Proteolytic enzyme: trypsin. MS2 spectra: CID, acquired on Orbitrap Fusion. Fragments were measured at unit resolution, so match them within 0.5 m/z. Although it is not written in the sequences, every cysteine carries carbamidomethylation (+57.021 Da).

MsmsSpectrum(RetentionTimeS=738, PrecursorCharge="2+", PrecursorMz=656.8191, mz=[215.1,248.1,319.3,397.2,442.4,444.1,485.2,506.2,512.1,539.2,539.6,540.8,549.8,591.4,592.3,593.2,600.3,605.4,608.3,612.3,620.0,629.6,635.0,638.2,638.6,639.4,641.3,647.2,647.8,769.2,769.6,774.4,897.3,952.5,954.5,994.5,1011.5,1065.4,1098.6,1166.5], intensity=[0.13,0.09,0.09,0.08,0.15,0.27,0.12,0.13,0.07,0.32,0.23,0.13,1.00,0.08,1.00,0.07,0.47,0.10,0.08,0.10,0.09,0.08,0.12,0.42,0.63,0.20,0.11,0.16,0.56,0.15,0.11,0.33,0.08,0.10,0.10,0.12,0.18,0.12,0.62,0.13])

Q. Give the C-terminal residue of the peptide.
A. Lysine, K.

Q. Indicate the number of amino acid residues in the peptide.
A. It has 13 residues.

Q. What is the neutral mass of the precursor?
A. 1311.624 Da; that is (m/z − 1.00728) times 2.

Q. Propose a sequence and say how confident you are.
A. ITSGGKDDGYATK - 99%

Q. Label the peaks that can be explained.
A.
549.8: y11²⁺
1098.6: y11
647.8: p-H2O²⁺
600.3: y12²⁺
774.4: b8
539.2: y5
1011.5: y10
769.2: y7
1166.5: b12
540.8: y11-H2O²⁺
506.2: y10²⁺
215.1: b2
1065.4: b11
994.5: b10
641.3: b7-H2O
954.5: y9
248.1: y2
319.3: y3
897.3: y8
591.4: y12-H2O²⁺

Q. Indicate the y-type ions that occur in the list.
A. y2, y3, y5, y7, y8, y9, y10, y11 and y12.

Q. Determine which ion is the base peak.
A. The ion y11²⁺ accounts for m/z 549.8: the last 11 residues (SGGKDDGYATK), charge 2+.

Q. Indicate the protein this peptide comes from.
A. PS II complex 12 kDa extrinsic protein (AB1Y20_004426, A0AB34IW75), residues 146 to 158.